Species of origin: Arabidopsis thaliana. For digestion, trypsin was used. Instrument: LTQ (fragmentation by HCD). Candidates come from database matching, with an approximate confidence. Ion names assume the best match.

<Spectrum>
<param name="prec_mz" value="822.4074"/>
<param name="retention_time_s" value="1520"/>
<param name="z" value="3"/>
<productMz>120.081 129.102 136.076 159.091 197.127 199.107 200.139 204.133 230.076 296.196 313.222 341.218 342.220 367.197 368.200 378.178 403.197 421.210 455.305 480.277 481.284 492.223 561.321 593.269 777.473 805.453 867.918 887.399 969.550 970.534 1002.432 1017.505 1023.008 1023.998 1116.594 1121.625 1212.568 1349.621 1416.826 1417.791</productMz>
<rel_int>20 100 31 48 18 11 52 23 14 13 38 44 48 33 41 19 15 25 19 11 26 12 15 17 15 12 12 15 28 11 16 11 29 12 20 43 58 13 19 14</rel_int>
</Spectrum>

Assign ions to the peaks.
m/z 204.13: y2
m/z 378.18: y3
m/z 492.22: y4
m/z 593.27: y5
m/z 887.40: y7
m/z 1002.43: y8
m/z 1212.57: y10
m/z 1349.62: y11
m/z 1023.01: y18++
m/z 421.21: b3
m/z 1116.59: b10
m/z 129.10: y1-H2O
m/z 403.20: b3-H2O
m/z 120.08: imm(F)
m/z 136.08: imm(Y)

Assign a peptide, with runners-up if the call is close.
{"KYEPTIGVEVHPLDFFTNC(+71.04)GK": "90%"}

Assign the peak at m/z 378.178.
The peak at m/z 378.178 is the ion y3, which here means the last 3 residues (CGK), charge 1+.

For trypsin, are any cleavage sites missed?
1 missed, following K1.